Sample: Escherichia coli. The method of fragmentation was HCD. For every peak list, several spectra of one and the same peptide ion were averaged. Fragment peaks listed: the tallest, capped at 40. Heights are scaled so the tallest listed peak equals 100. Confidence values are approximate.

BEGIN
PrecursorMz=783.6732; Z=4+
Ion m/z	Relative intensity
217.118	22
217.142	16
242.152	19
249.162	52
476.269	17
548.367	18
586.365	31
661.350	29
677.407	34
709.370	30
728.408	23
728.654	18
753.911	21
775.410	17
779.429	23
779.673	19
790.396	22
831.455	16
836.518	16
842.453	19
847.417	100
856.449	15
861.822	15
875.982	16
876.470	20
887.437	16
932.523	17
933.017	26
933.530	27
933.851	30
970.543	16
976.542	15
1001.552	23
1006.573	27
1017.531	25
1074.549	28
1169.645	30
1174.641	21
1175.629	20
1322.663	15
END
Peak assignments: 548.367: y4, 677.407: y5, 709.370: b18+++, 753.911: y12++, 779.429: p-NH3++++, 779.673: p-NH3++++ M+1, 861.822: y21+++, 875.982: y14++, 876.470: y14++ M+1, 887.437: b8-H2O, 932.523: y15++, 933.017: y15++ M+1, 933.530: y15++ M+2, 933.851: y23+++, 976.542: y24+++, 1006.573: y8, 1169.645: y9
Peptide call: GFQSEVKQ(+0.98)LLHLMIHSLYSNKEIFLR [low]; or GFQ(+0.98)SEVKQLLHLMIHSLYSNKEIFLR [very low]; or GFQSEVKQLLHLMIHSLYSN(+0.98)KEIFLR [very low]
The doubt is over which residue is modified.
Organism: Escherichia coli